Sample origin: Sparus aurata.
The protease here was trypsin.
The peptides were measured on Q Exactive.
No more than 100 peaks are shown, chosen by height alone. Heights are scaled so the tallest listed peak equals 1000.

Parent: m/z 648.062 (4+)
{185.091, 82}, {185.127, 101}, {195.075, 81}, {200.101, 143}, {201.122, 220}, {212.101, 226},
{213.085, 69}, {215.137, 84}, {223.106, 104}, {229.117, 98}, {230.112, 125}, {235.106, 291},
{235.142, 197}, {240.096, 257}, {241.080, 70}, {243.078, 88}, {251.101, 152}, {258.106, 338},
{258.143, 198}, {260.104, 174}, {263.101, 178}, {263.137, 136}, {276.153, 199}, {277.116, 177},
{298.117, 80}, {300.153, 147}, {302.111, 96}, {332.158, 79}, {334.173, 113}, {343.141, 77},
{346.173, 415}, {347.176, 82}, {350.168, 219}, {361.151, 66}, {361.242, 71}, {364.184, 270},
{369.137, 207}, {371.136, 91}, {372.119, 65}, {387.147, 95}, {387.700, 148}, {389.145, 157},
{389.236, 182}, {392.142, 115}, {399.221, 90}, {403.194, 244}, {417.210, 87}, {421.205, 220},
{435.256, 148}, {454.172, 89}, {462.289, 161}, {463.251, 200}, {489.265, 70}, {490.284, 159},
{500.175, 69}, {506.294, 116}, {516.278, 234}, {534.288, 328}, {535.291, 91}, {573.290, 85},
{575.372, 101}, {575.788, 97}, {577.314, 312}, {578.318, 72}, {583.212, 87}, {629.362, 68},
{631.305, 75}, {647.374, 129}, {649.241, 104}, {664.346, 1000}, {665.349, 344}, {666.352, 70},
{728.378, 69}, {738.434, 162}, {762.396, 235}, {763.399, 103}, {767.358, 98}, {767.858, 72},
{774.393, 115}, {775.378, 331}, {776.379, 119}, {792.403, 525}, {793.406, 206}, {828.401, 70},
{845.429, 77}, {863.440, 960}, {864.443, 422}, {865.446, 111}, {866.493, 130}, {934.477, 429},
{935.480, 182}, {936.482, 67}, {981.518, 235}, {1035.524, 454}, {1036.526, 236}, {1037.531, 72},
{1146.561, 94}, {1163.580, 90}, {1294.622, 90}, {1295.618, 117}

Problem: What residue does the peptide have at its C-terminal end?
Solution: It is lysine (K).

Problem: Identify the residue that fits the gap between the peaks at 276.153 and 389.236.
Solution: Gap of 113.083 observed, consistent with residue mass 113.084 for leucine or isoleucine (L/I).

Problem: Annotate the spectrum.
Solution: 276.153 -> y2; 389.236 -> y3; 490.284 -> y4; 577.314 -> y5; 664.346 -> y6; 792.403 -> y7; 863.440 -> y8; 934.477 -> y9; 1035.524 -> y10; 1163.580 -> y11; 1294.622 -> y12; 201.122 -> b2; 364.184 -> b3; 463.251 -> b4; 534.288 -> b5; 762.396 -> b7; 258.143 -> y2-H2O; 774.393 -> y7-H2O; 775.378 -> y7-NH3; 387.700 -> y7-H2O++; 845.429 -> y8-H2O; 1146.561 -> y11-NH3; 573.290 -> y11-H2O++; 767.358 -> y14-H2O++; 346.173 -> b3-H2O; 516.278 -> b5-H2O; 629.362 -> b6-H2O; 435.256 -> a4; 506.294 -> a5; 185.127 -> internal AL; 200.101 -> internal AQ; 212.101 -> internal QT-H2O; 215.137 -> internal TL; 223.106 -> internal SY-CO; 229.117 -> internal LD; 230.112 -> internal QT; 235.106 -> internal DF-CO; 235.142 -> internal YV-CO; 240.096 -> internal EQ-H2O; 251.101 -> internal SY; 258.106 -> internal EQ; 260.104 -> internal MQ; 263.101 -> internal DF; 263.137 -> internal YV; 277.116 -> internal FE; 300.153 -> internal ALD; 332.158 -> internal SYV-H2O; 334.173 -> internal YVA; 343.141 -> internal MQT-H2O; 350.168 -> internal SYV; 361.151 -> internal MQT; 369.137 -> internal EQE-H2O; 371.136 -> internal QEM-H2O; 387.147 -> internal EQE; 389.145 -> internal QEM; 392.142 -> internal DFE; 399.221 -> internal VALD; 421.205 -> internal SYVA; 347.176 -> b3-H2O iso1; 535.291 -> b5 iso1; 578.318 -> y5 iso1; 665.349 -> y6 iso1; 666.352 -> y6 iso2; 763.399 -> b7 iso1; 767.858 -> y14-H2O++ iso1; 776.379 -> y7-NH3 iso1; 793.406 -> y7 iso1; 864.443 -> y8 iso1; 865.446 -> y8 iso2; 935.480 -> y9 iso1; 936.482 -> y9 iso2; 1036.526 -> y10 iso1; 1037.531 -> y10 iso2; 1295.618 -> y12 iso1

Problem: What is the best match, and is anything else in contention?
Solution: LSYVALDFEQEMQTAAQSSTLEK
Probability correct: 0.99
Lower-ranked matches: none close

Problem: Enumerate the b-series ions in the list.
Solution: b2, b3, b4, b5 and b7.